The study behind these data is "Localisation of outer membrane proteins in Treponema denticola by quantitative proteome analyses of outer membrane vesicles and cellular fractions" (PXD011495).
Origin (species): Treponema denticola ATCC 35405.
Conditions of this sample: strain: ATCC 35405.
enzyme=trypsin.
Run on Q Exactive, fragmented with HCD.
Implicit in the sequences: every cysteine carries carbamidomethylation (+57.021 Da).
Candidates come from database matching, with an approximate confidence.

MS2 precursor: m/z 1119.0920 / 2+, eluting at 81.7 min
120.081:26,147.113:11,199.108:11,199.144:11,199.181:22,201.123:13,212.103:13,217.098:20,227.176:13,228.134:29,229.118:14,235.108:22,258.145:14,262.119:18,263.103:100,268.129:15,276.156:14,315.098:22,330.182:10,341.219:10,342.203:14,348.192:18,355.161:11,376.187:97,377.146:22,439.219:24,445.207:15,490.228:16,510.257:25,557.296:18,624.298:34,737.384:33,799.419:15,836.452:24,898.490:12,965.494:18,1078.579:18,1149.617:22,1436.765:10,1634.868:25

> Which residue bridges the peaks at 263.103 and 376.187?
It works out to 113.084, which fits leucine or isoleucine (L/I) (residue mass 113.084).

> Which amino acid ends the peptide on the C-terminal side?
K, lysine.

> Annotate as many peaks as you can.
ion	m/z
y(1) +K	147.11
y(2) +E	276.16
y(3) +Y	439.22
y(4) +A	510.26
y(5) +N	624.30
y(6) +L	737.38
y(7) +V	836.45
y(8) +E	965.49
y(9) +L	1078.58
y(10) +A	1149.62
y(13) +SSL	1436.77
y(15) +PT	1634.87
b(2) +FD	263.10
b(3) +I	376.19
y(2)-H2O	258.15
a(2)	235.11
a(3)	348.19
int PT	199.11
int II-CO	199.18
int SL	201.12
int NP	212.10
int II	227.18
int IN	228.13
int DI	229.12
int IIN	341.22
int DII	342.20
int PTSSLA	557.30
immonium F	120.08

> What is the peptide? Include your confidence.
FDIINPTSSLALEVLNAYEK
Estimated probability: 99%
Other candidates: nothing close

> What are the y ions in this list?
y1, y2, y3, y4, y5, y6, y7, y8, y9, y10, y13 and y15.

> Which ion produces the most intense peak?
The ion at m/z 263.103 is b(2), corresponding to the first 2 residues (FD), charge 1+.

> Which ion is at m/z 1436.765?
The signal at m/z 1436.765 corresponds to y(13), namely the last 13 residues (SSLALEVLNAYEK), charge 1+.

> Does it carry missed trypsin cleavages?
Zero missed sites.